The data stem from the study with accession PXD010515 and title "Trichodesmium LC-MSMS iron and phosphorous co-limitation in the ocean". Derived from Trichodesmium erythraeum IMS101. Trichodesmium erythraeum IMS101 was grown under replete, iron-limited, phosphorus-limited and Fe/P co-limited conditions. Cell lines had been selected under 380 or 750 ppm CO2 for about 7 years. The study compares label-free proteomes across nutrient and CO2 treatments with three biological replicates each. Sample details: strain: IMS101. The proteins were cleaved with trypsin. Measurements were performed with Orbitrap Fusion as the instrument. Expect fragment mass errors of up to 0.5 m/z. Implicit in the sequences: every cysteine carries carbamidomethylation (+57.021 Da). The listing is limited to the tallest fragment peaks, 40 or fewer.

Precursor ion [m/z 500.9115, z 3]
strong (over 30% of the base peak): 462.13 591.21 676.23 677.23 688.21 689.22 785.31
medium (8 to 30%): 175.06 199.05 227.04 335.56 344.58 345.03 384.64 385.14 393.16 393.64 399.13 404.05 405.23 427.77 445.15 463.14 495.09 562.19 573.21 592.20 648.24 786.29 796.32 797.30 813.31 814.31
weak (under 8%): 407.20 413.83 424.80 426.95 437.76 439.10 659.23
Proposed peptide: RLEYNHPETGER
Estimated confidence: 0.99
Molecular formula: C63H97N21O22
Backbone bonds with an ion: 7 of 11
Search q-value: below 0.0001
From protein: Ferredoxin--NADP reductase (Tery_3658, Q10YF4)
Residues whose order the peaks leave open: R1-E3, T9-E11
Ions assigned:
175.06 → y1
335.56 → y6-H2O^2+
344.58 → y6^2+
399.13 → b3
407.20 → b6^2+
445.15 → y4-NH3
462.13 → y4
463.14 → y4 iso1
495.09 → precursor-H2O^3+
562.19 → b4
573.21 → y5-H2O
591.21 → y5
592.20 → y5 iso1
648.24 → a5
659.23 → b5-NH3
676.23 → b5
677.23 → b5 iso1
688.21 → y6
689.22 → y6 iso1
796.32 → b6-NH3
797.30 → b6-NH3 iso1
813.31 → b6
814.31 → b6 iso1